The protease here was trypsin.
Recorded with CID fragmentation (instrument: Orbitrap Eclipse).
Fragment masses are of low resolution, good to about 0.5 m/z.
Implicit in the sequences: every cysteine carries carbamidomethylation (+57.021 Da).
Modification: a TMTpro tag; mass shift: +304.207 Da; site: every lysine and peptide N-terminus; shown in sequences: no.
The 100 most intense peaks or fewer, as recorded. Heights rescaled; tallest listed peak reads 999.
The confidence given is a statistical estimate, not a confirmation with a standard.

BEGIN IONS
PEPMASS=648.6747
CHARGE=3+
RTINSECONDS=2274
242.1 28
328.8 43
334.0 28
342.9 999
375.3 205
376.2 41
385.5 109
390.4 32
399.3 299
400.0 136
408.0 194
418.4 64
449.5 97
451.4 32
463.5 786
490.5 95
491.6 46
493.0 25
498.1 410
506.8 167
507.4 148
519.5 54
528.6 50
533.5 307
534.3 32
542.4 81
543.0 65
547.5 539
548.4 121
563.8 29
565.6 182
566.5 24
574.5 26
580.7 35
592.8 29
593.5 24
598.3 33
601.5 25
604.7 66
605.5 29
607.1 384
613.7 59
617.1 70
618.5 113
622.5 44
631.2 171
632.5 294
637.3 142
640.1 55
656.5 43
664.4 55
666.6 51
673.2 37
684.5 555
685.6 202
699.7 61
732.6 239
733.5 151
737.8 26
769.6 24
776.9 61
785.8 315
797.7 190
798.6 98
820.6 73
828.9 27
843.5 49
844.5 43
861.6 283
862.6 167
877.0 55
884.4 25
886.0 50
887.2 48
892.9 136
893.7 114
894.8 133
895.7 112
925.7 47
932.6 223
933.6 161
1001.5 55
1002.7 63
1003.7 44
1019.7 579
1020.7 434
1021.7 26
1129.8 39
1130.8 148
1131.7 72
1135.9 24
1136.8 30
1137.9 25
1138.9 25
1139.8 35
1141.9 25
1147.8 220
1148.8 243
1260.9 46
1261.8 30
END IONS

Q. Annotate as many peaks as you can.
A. 375.3 [y3 +SLR]; 490.5 [y4 +D]; 618.5 [y5 +Q]; 732.6 [y6 +N]; 861.6 [y7 +E]; 932.6 [y8 +A]; 1019.7 [y9 +S]; 1147.8 [y10 +Q]; 574.5 [y10^2]; 1260.9 [y11 +L]; 631.2 [y11^2]; 699.7 [y12^2 +H]; 418.4 [b1 +L]; 547.5 [b2 +E]; 684.5 [b3 +H]; 342.9 [b3^2]; 797.7 [b4 +L]; 925.7 [b5 +Q]; 463.5 [b5^2]; 542.4 [b7^2 +SA]; 607.1 [b8^2 +E]; 785.8 [b11^2 +NQD]; 601.5 [y5-NH3]; 565.6 [y10-H2O^2]; 533.5 [b7-H2O^2]; 519.5 [a2]; 656.5 [a3]; 376.2 [y3+i]; 548.4 [b2+i]; 685.6 [b3+i]; 798.6 [b4+i]; 862.6 [y7+i]; 933.6 [y8+i]; 1020.7 [y9+i]; 1261.8 [y11+i]

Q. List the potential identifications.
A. LEHLQSAENQDSLR 99%

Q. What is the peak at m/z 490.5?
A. The signal at m/z 490.5 is annotated y4: the last 4 residues (DSLR), charge 1+.

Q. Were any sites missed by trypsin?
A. No, none.